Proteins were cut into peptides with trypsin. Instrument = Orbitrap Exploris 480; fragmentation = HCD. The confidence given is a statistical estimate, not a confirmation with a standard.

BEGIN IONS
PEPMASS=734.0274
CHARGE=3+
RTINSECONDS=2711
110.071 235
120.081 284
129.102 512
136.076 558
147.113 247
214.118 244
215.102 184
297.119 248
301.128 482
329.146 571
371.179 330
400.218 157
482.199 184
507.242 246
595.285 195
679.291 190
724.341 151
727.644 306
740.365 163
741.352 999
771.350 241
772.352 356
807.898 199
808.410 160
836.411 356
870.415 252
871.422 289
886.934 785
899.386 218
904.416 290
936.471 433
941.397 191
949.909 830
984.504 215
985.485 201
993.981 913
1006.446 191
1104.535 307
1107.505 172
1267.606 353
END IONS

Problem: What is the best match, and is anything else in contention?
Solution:
#1 GGVDVTGPHLYSIYPHGSTDK (prob. 99%)

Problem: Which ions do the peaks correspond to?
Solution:
110.071: imm. H
129.102: y(1)-18
136.076: imm. Y
147.113: y(1)
214.118: b(3)
215.102: internal VD
329.146: b(4)
371.179: y(7)^2+
507.242: y(5)
741.352: y(7)
807.898: y(14)^2+
836.411: y(15)^2+
886.934: y(16)^2+
904.416: y(8)
936.471: y(17)^2+
993.981: y(18)^2+
1104.535: y(10)
1267.606: y(11)

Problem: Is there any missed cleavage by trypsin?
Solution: Zero missed sites.

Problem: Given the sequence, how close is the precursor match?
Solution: The m/z calculates to 734.0272, so the error is +0.3 ppm.

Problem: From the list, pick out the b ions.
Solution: b3 and b4.